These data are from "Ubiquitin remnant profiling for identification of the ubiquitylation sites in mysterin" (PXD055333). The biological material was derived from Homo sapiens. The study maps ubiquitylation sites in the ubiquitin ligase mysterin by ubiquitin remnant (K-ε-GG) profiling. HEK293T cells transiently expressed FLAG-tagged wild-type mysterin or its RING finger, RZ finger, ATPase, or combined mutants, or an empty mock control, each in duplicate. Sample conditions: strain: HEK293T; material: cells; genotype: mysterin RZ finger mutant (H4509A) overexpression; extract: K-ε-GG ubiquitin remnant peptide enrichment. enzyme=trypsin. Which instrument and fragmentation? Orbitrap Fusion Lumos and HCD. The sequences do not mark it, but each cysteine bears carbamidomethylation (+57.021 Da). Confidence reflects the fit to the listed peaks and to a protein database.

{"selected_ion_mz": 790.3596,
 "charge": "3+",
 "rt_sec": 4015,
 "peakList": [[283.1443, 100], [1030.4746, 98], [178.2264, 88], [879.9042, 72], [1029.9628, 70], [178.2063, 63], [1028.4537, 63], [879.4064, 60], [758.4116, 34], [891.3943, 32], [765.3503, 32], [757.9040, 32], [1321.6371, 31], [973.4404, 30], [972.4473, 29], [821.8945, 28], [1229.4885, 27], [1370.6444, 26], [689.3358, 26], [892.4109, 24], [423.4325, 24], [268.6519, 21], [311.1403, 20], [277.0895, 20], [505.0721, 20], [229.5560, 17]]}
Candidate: YFDSVDICK(gg)VHSDWQEAR [90%]
Precursor error: +1.2 ppm
Matched intensity: 49%
Bond coverage: 8 of 17
Neutral mass: 2368.057 Da
Fragment annotation:
y5	689.3358
y7	891.3943
y8	1028.4537
y11 2+	765.3503
y12 2+	821.8945
y13 2+	879.4064
y15 2+	972.4473
y16 2+	1029.9628
b2	311.1403
a2	283.1443
y13 2+ isotope	879.9042